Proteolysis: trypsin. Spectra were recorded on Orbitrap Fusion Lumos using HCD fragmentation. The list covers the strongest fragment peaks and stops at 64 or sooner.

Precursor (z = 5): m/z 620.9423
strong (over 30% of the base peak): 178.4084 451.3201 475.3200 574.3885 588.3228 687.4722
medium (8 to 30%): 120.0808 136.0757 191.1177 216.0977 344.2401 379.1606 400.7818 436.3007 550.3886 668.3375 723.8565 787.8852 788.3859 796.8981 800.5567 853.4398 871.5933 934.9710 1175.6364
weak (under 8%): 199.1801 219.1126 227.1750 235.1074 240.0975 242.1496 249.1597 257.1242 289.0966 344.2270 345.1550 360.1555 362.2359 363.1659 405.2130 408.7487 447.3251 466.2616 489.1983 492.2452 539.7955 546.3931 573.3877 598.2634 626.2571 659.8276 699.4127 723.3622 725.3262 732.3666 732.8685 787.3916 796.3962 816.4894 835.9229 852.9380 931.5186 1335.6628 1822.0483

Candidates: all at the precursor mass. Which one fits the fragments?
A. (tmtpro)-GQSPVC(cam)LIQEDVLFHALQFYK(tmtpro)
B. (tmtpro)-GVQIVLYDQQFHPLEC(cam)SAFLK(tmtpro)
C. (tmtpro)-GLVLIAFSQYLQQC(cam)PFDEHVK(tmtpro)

(tmtpro)-GLVLIAFSQYLQQC(cam)PFDEHVK(tmtpro) (C). Number of matched b and y ions: 2 for A, 2 for B and 21 for C.

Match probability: 99%
Peak identities:
- F immonium, 120.0808
- Y immonium, 136.0757
- internal AF-CO, 191.1177
- internal LI-CO, 199.1801
- internal SQ, 216.0977
- internal AF, 219.1126
- internal LI, 227.1750
- internal FS, 235.1074
- internal LQ, 242.1496
- internal QQ, 257.1242
- internal QC(cam), 289.0966
- y3^2, 344.2270
- internal FSQ-H2O, 345.1550
- internal PFD, 360.1555
- b1, 362.2359
- internal FSQ, 363.1659
- internal SQY, 379.1606
- internal QYL, 405.2130
- y4^2, 408.7487
- a2, 447.3251
- y1, 451.3201
- y5^2, 466.2616
- b2, 475.3200
- internal PFDE, 489.1983
- internal SQYL, 492.2452
- y6^2, 539.7955
- a3, 546.3931
- y2, 550.3886
- b3, 574.3885
- y7^2, 588.3228
- internal PFDEH, 626.2571
- y8-NH3^2, 659.8276
- y8^2, 668.3375
- b4, 687.4722
- y9-H2O^2, 723.3622
- y9-NH3^2, 723.8565
- internal PFDEHV, 725.3262
- y9^2, 732.3666
- y9^2+i, 732.8685
- y10-H2O^2, 787.3916
- y10-NH3^2, 787.8852
- y10-NH3^2+i, 788.3859
- y10^2, 796.3962
- y10^2+i, 796.8981
- b5, 800.5567
- y4, 816.4894
- y11^2, 852.9380
- b6, 871.5933
- y5, 931.5186
- y7, 1175.6364
- y8, 1335.6628